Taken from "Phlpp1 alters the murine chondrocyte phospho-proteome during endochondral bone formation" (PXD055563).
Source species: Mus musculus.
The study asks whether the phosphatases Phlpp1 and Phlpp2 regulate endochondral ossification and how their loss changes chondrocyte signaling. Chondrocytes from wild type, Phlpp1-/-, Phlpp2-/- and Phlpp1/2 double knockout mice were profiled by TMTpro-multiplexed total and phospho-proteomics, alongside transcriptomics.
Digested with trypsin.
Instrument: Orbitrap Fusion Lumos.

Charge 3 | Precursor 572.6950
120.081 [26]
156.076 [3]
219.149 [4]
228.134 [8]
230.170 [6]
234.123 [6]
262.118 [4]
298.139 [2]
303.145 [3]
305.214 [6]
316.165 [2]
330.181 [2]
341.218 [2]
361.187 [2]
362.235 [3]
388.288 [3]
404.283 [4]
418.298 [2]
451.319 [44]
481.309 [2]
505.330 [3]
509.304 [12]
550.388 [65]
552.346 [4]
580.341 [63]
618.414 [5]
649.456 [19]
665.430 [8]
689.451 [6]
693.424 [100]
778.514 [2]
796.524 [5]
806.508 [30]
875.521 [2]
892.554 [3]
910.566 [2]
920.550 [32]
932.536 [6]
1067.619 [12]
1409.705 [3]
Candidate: [TMTpro]-GFALLNFVVK[TMTpro] (prob. 99%)
PTMs: a TMTpro tag on the N-terminus and a TMTpro tag on K10; Chemical formula: C71[13C]14H136N14[15N]4O18; Error: +0.0 ppm; Explained intensity: 89%; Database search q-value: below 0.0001; From protein: Procollagen-lysine,2-oxoglutarate 5-dioxygenase 2 (Plod2, Q9R0B9); Position in protein: 645-654; Organism: Mus musculus; Precursor neutral mass: 1715.063 Da; Stretches of unproven order: none
Interpreted peaks:
120.081 [26] = immonium F
156.076 [3] = ?
219.149 [4] = ?
228.134 [8] = internal LN
230.170 [6] = ?
234.123 [6] = internal NF-CO
262.118 [4] = internal NF
298.139 [2] = ?
303.145 [3] = ?
305.214 [6] = tag ion
316.165 [2] = ?
330.181 [2] = ?
341.218 [2] = internal LLN
361.187 [2] = internal NFV
362.235 [3] = b(1)
388.288 [3] = ?
404.283 [4] = ?
418.298 [2] = ?
451.319 [44] = y(1)
481.309 [2] = a(2)
505.330 [3] = ?
509.304 [12] = b(2)
550.388 [65] = y(2)
552.346 [4] = a(3)
580.341 [63] = b(3)
618.414 [5] = ?
649.456 [19] = y(3)
665.430 [8] = a(4)
689.451 [6] = ?
693.424 [100] = b(4)
778.514 [2] = y(4)-H2O
796.524 [5] = y(4)
806.508 [30] = b(5)
875.521 [2] = ?
892.554 [3] = a(6)
910.566 [2] = y(5)
920.550 [32] = b(6)
932.536 [6] = ?
1067.619 [12] = b(7)
1409.705 [3] = ?